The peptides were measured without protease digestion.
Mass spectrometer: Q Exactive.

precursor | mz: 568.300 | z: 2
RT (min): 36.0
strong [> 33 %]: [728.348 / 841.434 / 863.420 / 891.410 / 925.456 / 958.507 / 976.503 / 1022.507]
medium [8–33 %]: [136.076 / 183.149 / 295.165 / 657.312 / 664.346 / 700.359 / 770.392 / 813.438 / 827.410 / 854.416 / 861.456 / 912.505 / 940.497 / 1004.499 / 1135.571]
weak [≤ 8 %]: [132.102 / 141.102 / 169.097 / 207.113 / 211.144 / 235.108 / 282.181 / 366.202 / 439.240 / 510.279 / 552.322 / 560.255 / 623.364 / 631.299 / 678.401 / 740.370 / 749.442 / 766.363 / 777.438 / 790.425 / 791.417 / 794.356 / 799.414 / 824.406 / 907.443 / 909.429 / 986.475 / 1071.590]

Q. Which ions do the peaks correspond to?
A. 132.102 (y1) | 136.076 (immonium Y) | 183.149 (a2) | 211.144 (b2) | 282.181 (b3) | 295.165 (y2) | 366.202 (y3) | 439.240 (internal-PANR) | 510.279 (internal-PANRA) | 552.322 (b5) | 623.364 (b6) | 657.312 (internal-PANRAM[Oxidation]) | 740.370 (y6) | 770.392 (b7) | 777.438 (b8-64) | 813.438 (a8) | 824.406 (b8-17) | 841.434 (b8) | 854.416 (y7) | 861.456 (y8-64) | 925.456 (y8) | 940.497 (b9-64) | 958.507 (y9-64) | 976.503 (a9) | 986.475 (b9-18) | 1004.499 (b9) | 1022.507 (y9)

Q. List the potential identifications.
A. LPANRAM[Oxidation]AYL [near certain, 99%]

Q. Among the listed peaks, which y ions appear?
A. y1, y2, y3, y6, y7, y8 and y9.

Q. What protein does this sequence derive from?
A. RNA polymerase II-associated protein 3 (RPAP3, Q9H6T3), residues 318 to 327.

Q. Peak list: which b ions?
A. b2, b3, b5, b6, b7, b8 and b9.